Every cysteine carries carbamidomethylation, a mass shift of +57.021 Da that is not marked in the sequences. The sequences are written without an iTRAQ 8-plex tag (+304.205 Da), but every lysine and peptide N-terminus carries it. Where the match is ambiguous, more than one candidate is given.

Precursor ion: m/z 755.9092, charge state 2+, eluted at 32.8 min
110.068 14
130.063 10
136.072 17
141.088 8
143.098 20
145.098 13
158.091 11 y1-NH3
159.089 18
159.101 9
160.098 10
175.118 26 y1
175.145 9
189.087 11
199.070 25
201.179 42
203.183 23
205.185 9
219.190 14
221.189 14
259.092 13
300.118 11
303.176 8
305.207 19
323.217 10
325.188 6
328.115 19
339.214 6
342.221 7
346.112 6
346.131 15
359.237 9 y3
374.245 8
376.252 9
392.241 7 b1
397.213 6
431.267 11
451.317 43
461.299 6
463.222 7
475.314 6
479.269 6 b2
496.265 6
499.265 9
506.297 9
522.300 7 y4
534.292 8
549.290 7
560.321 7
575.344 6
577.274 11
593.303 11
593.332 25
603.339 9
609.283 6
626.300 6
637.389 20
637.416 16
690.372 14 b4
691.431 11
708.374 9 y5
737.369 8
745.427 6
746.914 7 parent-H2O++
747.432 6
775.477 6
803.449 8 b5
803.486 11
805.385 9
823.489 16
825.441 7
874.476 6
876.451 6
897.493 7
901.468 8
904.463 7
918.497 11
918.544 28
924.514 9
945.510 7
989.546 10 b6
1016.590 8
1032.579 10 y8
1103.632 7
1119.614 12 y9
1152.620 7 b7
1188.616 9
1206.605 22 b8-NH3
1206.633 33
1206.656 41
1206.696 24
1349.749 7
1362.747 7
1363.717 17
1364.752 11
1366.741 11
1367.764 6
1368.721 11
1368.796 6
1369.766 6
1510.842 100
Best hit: SSNPLWYAIR (confidence 0.90)
Modified residues: only the fixed ones | Theoretical neutral mass: 1509.8247 Da | Matched intensity: 13% | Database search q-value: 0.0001 | Organism: Arachis hypogaea

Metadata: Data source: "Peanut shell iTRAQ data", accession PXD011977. The origin of the sample is Arachis hypogaea. Protease for the digest: trypsin. Acquisition was done on TripleTOF 5600.